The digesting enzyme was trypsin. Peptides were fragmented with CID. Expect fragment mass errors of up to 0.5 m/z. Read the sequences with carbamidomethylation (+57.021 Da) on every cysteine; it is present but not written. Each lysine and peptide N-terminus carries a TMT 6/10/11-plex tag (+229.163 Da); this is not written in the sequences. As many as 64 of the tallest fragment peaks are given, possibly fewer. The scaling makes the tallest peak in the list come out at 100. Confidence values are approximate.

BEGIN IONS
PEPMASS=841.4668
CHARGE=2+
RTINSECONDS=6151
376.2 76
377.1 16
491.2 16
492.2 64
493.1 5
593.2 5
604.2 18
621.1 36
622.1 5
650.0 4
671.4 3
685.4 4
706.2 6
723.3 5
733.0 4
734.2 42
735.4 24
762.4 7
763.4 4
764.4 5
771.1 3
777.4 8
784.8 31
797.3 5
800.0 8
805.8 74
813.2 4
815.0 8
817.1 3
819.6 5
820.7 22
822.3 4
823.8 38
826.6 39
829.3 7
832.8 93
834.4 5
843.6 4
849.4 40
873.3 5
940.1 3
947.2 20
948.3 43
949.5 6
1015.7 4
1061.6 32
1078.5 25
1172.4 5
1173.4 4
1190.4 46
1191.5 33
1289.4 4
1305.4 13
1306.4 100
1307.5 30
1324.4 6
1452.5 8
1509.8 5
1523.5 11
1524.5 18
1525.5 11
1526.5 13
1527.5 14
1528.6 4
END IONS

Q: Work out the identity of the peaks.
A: 1306.4: b9 | 832.8: prec-H2O++ | 376.2: y1 | 492.2: b2 | 1190.4: y8 | 948.3: y6 | 734.2: b4 | 849.4: y5 | 621.1: b3 | 1061.6: y7 | 1307.5: b9 M+1 | 1078.5: b7 | 947.2: b6 | 604.2: y3 | 491.2: y2 | 1305.4: y9 | 706.2: a4 | 622.1: b3 M+1 | 493.1: b2 M+1 | 593.2: a3 | 1172.4: y8-H2O | 1289.4: b9-NH3

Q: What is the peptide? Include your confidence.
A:
  FDEIVNMLDK | high, 99%

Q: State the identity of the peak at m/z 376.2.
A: You are looking at y1 at m/z 376.2, which corresponds to the last residue (K), charge 1+.

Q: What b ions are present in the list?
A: b2, b3, b4, b6, b7 and b9.

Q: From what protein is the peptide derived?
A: Ephrin type-A receptor 5 (Epha5, Q60629), residues 764 to 773.